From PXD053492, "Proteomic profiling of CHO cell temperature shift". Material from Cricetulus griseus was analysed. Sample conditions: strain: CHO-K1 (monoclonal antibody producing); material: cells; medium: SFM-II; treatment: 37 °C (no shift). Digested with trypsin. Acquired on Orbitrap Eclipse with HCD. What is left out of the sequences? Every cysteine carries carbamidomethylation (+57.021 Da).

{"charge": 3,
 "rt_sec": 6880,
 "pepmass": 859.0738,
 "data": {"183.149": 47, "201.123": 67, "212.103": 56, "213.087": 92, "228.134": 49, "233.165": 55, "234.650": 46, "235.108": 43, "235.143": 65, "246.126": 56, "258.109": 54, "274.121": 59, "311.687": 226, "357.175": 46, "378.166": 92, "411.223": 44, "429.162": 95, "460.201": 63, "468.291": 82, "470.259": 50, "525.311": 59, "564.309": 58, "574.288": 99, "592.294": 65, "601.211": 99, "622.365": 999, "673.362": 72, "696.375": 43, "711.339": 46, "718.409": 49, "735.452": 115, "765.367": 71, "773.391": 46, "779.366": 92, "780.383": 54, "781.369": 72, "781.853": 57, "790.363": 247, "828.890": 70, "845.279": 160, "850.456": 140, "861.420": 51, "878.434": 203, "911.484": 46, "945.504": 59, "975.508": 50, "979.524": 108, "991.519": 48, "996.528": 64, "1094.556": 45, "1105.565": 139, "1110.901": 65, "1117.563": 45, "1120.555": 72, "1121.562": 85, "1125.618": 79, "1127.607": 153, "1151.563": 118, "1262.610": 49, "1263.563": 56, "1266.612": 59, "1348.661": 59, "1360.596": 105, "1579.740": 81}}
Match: YVDLTVSFAPDTDGDEDLPGPPVR (highly likely, 90%)
Mods: none; Elemental formula: C114H171N27O41; Calculated mass: 2574.2126 Da; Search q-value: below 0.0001; Measured neutral mass: 2574.200 Da
Assignments: 622.365 is y6, 790.363 is y15++, 311.687 is y6++, 1151.563 is y11, 735.452 is y7, 979.524 is y9, 574.288 is b5-H2O, 601.211 is int(PDTDGD), 429.162 is int(PDTD), 213.087 is int(PD), 378.166 is b3, 468.291 is y4, 1579.740 is y15, 673.362 is b6-H2O, 781.369 is y15-H2O++, 201.123 is int(TV), 592.294 is b5, 235.143 is a2, 525.311 is y5, 1266.612 is y12, 781.853 is y15-NH3++, 234.650 is y4++, 1094.556 is y10, 235.108 is int(SF)